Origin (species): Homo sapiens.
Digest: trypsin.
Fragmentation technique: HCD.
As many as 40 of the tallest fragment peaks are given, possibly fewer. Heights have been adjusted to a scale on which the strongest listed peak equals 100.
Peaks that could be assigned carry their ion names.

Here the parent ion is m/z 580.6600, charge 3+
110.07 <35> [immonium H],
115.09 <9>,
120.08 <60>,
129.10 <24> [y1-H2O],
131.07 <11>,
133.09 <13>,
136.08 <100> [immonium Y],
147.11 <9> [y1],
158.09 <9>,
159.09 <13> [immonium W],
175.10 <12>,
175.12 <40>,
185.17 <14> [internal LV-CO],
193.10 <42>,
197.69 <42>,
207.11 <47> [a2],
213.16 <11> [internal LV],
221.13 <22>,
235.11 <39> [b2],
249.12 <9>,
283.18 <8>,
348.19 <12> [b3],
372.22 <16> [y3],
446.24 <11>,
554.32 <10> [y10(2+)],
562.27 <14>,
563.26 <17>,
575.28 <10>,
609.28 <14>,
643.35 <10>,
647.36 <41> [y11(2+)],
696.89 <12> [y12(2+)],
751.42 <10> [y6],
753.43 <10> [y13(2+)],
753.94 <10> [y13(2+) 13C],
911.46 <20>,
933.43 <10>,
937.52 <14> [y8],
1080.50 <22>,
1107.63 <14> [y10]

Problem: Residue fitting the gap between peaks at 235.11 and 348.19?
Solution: That is a gap of 113.08, so it matches leucine or isoleucine (L/I) (residue mass 113.08).

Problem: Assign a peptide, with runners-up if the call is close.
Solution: YALVWGLSVKHNPQK, 0.99

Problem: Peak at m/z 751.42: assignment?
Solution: You are looking at y6 at m/z 751.42, which corresponds to the last 6 residues (KHNPQK), charge 1+.